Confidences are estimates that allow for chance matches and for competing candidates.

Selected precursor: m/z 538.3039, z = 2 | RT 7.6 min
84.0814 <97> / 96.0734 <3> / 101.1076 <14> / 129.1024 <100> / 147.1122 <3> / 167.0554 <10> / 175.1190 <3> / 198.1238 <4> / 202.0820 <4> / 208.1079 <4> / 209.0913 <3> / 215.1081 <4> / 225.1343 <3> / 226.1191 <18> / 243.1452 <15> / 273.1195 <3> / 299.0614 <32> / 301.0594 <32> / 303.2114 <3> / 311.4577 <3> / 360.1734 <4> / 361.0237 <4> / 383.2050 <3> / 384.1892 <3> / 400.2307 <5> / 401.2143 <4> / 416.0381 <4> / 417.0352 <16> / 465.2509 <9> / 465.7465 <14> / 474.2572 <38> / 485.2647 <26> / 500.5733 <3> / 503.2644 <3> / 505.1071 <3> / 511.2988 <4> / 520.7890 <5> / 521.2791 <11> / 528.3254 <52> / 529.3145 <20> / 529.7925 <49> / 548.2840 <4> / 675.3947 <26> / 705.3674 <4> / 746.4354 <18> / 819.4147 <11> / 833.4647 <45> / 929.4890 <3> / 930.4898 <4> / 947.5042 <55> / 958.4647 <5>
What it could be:
#1 KNSAFPQRK	confident, 99%
Error: -0.2 ppm
Matched intensity: 73%
Backbone bonds with an ion: 7 of 8
Neutral mass: 1074.593 Da
Order taken from the database: P6-Q7
Peaks accounted for:
| m/z | ion |
|---|---|
| 147.1122 | y1 |
| 303.2114 | y2 |
| 528.3254 | y4 |
| 675.3947 | y5 |
| 746.4354 | y6 |
| 833.4647 | y7 |
| 947.5042 | y8 |
| 474.2572 | y8^2 |
| 243.1452 | b2 |
| 401.2143 | b4 |
| 548.2840 | b5 |
| 929.4890 | b8 |
| 465.2509 | b8^2 |
| 129.1024 | y1-H2O |
| 511.2988 | y4-NH3 |
| 930.4898 | y8-NH3 |
| 465.7465 | y8-NH3^2 |
| 225.1343 | b2-H2O |
| 226.1191 | b2-NH3 |
| 383.2050 | b4-H2O |
| 384.1892 | b4-NH3 |
| 101.1076 | a1 |
| 529.7925 | parent-NH3^2 |
| 202.0820 | int. NS |
| 273.1195 | int. NSA |
| 84.0814 | immonium K-NH3 |

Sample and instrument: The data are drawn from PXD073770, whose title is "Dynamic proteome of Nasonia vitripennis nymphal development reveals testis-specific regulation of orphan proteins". Sample origin: Nasonia vitripennis. Digested with trypsin. Recorded on Q Exactive HF.